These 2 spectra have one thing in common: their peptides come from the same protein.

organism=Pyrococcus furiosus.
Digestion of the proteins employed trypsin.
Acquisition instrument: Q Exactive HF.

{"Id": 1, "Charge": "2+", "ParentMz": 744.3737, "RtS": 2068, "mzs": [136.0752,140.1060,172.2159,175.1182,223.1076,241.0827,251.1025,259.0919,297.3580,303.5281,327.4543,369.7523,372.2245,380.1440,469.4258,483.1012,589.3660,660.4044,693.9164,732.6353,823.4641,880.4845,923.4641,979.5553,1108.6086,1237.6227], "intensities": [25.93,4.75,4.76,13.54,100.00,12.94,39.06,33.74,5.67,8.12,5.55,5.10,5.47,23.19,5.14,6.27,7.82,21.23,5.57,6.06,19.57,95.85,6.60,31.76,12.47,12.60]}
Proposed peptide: SYEEVGYATVLTR
Confidence: confident
Other possibilities: none
Annotated peaks: y1+ (175.1182); y5+ (589.3660); y6+ (660.4044); y7+ (823.4641); y8+ (880.4845); y9+ (979.5553); y10+ (1108.6086); b2+ (251.1025); b3+ (380.1440); y3-NH3+ (372.2245); a2+ (223.1076); internal EE-H2O (241.0827); internal EE (259.0919); imm. Y (136.0752)

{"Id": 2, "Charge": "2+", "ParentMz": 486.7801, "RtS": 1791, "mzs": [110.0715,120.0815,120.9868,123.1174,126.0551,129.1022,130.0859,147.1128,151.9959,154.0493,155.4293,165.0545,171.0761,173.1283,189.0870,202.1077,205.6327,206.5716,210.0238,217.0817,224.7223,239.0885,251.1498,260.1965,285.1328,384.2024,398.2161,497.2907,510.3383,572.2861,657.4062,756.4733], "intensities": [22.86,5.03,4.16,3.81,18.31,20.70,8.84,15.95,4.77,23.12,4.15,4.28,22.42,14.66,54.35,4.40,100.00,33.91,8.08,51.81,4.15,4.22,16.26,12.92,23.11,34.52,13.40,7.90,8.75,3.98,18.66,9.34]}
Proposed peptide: SEVFHILK
Confidence: confident
Other possibilities: none
Annotated peaks: y1+ (147.1128); y2+ (260.1965); y4+ (510.3383); y5+ (657.4062); y6+ (756.4733); b2+ (217.0817); y1-H2O+ (129.1022); y1-NH3+ (130.0859); a2+ (189.0870); internal VFH (384.2024); internal FHI (398.2161); imm. H (110.0715); imm. F (120.0815)

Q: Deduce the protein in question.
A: Molybdopterin adenylyltransferase (moaB, Q8U3T3).

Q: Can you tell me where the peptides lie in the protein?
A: SYEEVGYATVLTR (112-124), SEVFHILK (158-165).

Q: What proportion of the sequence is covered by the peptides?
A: 12% of the protein: 21 of 169 residues.